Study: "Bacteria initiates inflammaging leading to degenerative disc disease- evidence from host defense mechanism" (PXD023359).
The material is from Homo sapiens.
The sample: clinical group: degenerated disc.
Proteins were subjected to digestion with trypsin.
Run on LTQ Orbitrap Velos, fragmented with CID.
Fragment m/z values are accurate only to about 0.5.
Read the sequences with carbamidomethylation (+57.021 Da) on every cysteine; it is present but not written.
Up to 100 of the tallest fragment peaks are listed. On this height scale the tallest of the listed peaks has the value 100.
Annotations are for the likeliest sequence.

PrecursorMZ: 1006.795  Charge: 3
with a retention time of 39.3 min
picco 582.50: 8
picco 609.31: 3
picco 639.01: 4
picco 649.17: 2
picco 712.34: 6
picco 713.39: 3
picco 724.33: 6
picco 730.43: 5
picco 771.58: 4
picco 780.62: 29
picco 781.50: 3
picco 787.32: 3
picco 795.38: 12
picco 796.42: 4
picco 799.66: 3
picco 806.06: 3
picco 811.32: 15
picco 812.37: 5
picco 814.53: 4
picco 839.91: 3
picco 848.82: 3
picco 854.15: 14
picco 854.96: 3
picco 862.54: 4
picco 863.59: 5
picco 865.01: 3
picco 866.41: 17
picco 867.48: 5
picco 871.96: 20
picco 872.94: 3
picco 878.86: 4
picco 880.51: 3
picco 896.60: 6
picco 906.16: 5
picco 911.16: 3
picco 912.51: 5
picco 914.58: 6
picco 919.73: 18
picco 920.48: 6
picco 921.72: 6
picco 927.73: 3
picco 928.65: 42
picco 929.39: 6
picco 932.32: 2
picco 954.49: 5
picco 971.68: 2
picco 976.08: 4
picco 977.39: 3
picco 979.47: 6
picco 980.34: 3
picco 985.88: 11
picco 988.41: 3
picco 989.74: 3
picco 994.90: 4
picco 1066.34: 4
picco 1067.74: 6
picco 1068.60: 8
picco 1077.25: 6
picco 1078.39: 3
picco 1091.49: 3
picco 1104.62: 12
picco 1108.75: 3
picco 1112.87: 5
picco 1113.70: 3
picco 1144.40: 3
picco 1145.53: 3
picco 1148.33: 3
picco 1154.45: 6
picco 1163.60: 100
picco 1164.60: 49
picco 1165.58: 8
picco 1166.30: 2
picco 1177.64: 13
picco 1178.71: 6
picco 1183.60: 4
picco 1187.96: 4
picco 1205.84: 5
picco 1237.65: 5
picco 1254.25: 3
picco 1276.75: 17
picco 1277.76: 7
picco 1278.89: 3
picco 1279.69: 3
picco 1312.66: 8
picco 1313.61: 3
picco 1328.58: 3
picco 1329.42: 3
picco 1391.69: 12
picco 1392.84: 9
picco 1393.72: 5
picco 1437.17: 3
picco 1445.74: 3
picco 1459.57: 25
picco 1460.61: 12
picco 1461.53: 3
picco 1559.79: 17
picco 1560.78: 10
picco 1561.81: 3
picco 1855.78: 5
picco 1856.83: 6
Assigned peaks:
609.31,y5
724.33,y6 +D
795.38,y7 +A
866.41,y8 +A
979.47,y9 +L
1163.60,y11 +PS
1276.75,y12 +L
1391.69,y13 +D
1559.79,y15 +PA
780.62,y15++
854.15,y16++ +M(+15.99)
976.08,y18++ +DE
1104.62,y20++ +E(+14.02)N
712.34,b6
811.32,b7 +V
954.49,b8 +E(+14.02)
1183.60,b10 +ND
1312.66,b11 +E
1459.57,b12 +M(+15.99)
814.53,b14++ +PA
871.96,b15++ +D
1855.78,b16 +L
928.65,b16++
1328.58,b24++
919.73,b16-H2O++ or b16-NH3++
713.39,b6 13C
796.42,y7 13C
812.37,b7 13C
867.48,y8 13C
980.34,y9 13C
1164.60,y11 13C
1277.76,y12 13C
1313.61,b11 13C
1392.84,y13 13C
1460.61,b12 13C
1560.78,y15 13C
1856.83,b16 13C
Potential peptides: {"SHCIAE(+14.02)VE(+14.02)NDEM(+15.99)PADLPSLAADFVESK": "80%"}
Measured neutral mass: 3017.363 Da